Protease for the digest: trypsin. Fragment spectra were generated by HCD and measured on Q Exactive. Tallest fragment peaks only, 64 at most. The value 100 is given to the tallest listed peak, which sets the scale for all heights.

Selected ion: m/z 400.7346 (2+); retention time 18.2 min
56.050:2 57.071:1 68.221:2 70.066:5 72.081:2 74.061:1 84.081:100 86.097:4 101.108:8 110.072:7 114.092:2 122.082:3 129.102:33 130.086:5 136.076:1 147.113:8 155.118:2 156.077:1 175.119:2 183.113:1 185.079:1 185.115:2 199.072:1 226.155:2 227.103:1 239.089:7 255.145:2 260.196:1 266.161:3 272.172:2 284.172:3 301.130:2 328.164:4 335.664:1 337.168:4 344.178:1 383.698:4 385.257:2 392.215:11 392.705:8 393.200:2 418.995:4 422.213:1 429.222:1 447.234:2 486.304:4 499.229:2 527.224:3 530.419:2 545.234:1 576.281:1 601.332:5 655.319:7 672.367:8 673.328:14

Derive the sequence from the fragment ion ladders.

The neutral mass is 799.455 Da for the 2+ precursor at m/z 400.7346.

From a start of water plus a proton (19.018), the y ions read from the C-terminal end:
y1 175.119: +156.101 = R
y2 272.172: +97.053 = P
y3 385.257: +113.085 = L/I
y4 486.304: +101.047 = T
y5 601.332: +115.028 = D
y6 672.367: +71.035 = A
MH+ minus the last y ion: 128.09 = K

Match: KADTLPR, calculated mass 799.455 Da. These steps cannot tell L from I.

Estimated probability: 99%
Peak labels: 70.066 = immonium P; 74.061 = immonium T; 84.081 = immonium K-NH3; 86.097 = immonium L/I; 101.108 = a1; 175.119 = y1; 183.113 = b2-NH3; 255.145 = y2-NH3; 272.172 = y2; 385.257 = y3; 486.304 = y4; 601.332 = y5; 672.367 = y6